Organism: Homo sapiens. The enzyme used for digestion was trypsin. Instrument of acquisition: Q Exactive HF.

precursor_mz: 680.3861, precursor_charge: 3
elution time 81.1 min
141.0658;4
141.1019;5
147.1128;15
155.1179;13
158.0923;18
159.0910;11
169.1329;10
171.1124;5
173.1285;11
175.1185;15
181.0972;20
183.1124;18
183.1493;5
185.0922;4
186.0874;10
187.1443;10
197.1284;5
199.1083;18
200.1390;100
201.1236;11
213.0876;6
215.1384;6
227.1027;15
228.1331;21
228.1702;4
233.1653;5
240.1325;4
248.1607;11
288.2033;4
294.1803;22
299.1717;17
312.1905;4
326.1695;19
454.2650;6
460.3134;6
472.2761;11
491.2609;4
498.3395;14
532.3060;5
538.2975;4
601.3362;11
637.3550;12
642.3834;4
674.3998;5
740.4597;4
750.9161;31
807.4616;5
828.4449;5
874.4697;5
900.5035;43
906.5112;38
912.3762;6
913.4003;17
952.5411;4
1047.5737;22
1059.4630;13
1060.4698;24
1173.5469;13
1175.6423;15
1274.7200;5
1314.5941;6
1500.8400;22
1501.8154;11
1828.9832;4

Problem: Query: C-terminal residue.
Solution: Lysine, written K.

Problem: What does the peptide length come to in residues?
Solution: The peptide is 18 residues long.

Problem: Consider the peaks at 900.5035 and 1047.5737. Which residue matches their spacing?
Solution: A difference of 147.0702 is observed; it matches phenylalanine (F), residue mass 147.0684.

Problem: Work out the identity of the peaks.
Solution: y1 at 147.1128; y2 at 248.1607; y4 at 460.3134; y8 at 900.5035; y9 at 1047.5737; y13 at 1500.8400; y13^2+ at 750.9161; y14^2+ at 807.4616; y16^2+ at 906.5112; b2 at 228.1331; a2 at 200.1390; internal LPT-18 at 294.1803; internal LPT at 312.1905; internal PEV at 326.1695; internal PEVK at 454.2650; internal PEVKF at 601.3362; internal PTLPEV at 637.3550

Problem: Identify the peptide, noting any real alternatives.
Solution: NLPTLPEVKFPEVDVLTK (near certain, 99%)

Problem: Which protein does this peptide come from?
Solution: Apolipoprotein B-100 (APOB, P04114), residues 3782 to 3799.